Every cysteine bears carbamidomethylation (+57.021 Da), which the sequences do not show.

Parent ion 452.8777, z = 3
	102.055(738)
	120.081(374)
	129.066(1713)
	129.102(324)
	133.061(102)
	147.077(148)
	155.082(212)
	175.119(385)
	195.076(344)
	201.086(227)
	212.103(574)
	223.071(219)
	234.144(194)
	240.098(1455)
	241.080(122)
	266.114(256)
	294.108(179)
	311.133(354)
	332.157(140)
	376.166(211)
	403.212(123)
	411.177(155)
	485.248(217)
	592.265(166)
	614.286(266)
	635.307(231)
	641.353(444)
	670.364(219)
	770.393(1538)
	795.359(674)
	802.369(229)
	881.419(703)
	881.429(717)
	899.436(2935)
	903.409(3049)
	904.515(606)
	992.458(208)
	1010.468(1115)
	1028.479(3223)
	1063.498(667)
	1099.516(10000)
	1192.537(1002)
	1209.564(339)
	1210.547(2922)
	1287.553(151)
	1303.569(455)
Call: EQAEEERYFR
Confidence in the match: 0.99
Alternatives: none
Modifications: none | Chemical formula: C58H85N17O21 | Precursor mass error: +0.5 ppm | Bond coverage: 8 of 9 | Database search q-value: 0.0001 | From protein: ATPase inhibitor, mitochondrial (ATP5IF1, Q9UII2) | Protein's organism: Homo sapiens
Peak identities: 102.055 a1, 120.081 imm(F), 175.119 y1, 201.086 AE internal, 240.098 b2-H2O, 241.080 b2-NH3, 311.133 b3-H2O, 485.248 y3, 614.286 y9²⁺, 641.353 y4, 770.393 y5, 881.429 y6-H2O, 899.436 y6, 1010.468 y7-H2O, 1028.479 y7, 1099.516 y8, 1209.564 y9-H2O, 1210.547 y9-NH3

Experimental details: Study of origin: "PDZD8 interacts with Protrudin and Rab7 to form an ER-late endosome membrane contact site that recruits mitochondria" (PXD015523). The origin of the sample is Homo sapiens. Recorded for this sample: strain: HCT116; material: cells; treatment: DSP crosslinking; extract: immunoprecipitation, on-bead tryptic digest. Enzyme used for proteolysis: trypsin. The instrument used was Q Exactive Plus. Fragment peaks have been charge-reduced to 1+ wherever their charge could be determined.